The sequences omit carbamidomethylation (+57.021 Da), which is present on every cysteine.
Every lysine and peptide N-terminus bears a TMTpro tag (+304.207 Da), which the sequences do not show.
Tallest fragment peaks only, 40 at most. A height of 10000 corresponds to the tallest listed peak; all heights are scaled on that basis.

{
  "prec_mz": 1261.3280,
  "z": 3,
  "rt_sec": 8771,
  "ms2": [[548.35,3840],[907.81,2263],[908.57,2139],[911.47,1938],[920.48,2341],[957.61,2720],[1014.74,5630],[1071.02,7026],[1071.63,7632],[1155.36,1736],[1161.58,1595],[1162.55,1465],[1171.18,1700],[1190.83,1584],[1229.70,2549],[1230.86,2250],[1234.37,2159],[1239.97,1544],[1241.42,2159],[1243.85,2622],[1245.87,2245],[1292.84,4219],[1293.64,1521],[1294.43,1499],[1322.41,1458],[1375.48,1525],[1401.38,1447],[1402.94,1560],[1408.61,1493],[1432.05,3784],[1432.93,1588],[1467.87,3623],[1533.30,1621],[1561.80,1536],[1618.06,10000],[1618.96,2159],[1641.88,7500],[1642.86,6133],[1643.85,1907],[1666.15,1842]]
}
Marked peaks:
- y4, 548.35
- y8, 920.48
- y10, 1161.58
- y12, 1402.94
- y15, 1641.88
- b5, 911.47
- b13++, 907.81
- b14++, 957.61
- b15++, 1014.74
- b16++, 1071.02
- b18++, 1155.36
- b19++, 1190.83
- b22++, 1375.48
- b23++, 1432.05
- b27++, 1618.06
- b28++, 1666.15
- b20-H2O++, 1245.87
- y10 iso1, 1162.55
- y15 iso1, 1642.86
Possible peptides:
  LQVEHPCTEMVADVNLPAAQLQIAMGIPLYR, probability 90%
Modifications: only the fixed ones; Formula: C161[13C]7H274N42[15N]2O48S3; Bonds covered: 12 of 30; Neutral mass: 3780.962 Da; Order not fixed by the main ion series: L1-H5, P6-D13, P17-A18, Q20-L21, A24-I27, L29-R31

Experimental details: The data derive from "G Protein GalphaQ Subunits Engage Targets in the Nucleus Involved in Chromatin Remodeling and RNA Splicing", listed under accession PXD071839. organism=Homo sapiens. The sample: strain: HEK293A; material: cells; extract: streptavidin pulldown of biotinylated proteins; multiplexed conditions: Galphaq(Q209L)-TurboID, Galphaq(wild type)-TurboID, TurboID-CaaX control. Cleaved with trypsin. The mass spectrometer used was Orbitrap Fusion, with CID as the fragmentation method. Fragment m/z values are accurate only to about 0.5.